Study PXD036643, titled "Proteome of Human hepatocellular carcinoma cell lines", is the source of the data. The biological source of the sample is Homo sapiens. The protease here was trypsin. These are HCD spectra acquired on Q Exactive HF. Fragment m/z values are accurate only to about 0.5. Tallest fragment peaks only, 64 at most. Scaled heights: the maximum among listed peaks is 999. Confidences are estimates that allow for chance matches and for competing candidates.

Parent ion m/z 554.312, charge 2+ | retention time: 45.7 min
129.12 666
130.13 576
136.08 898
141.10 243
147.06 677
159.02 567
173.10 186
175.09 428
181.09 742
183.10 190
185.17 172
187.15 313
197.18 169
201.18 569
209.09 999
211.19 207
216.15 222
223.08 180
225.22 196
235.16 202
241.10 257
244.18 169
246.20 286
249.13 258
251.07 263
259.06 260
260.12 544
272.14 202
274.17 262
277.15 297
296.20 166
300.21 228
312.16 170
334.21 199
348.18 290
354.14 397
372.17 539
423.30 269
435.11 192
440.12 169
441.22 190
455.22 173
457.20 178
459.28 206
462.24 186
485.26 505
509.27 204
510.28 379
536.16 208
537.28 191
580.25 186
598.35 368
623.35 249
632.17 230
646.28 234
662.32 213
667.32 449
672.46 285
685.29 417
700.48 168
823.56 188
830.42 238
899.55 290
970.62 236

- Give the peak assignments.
  147.06 [y1 +K], 260.12 [y2 +L], 423.30 [y3 +Y], 510.28 [y4 +S], 623.35 [y5 +I], 312.16 [y5^2+], 899.55 [y7 +YI], 970.62 [y8 +A], 209.09 [b2 +HA], 372.17 [b3 +Y], 485.26 [b4 +I], 598.35 [b5 +I], 685.29 [b6 +S], 129.12 [y1-H2O], 354.14 [b3-H2O], 580.25 [b5-H2O], 667.32 [b6-H2O], 830.42 [b7-H2O], 181.09 [a2], 136.08 [imm. Y]

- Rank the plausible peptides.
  {"HAYIISYLK": "very high, 99%"}

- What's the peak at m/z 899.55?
  For m/z 899.55, the assignment is y7: the last 7 residues (YIISYLK), charge 1+.

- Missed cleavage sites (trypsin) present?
  The peptide contains none.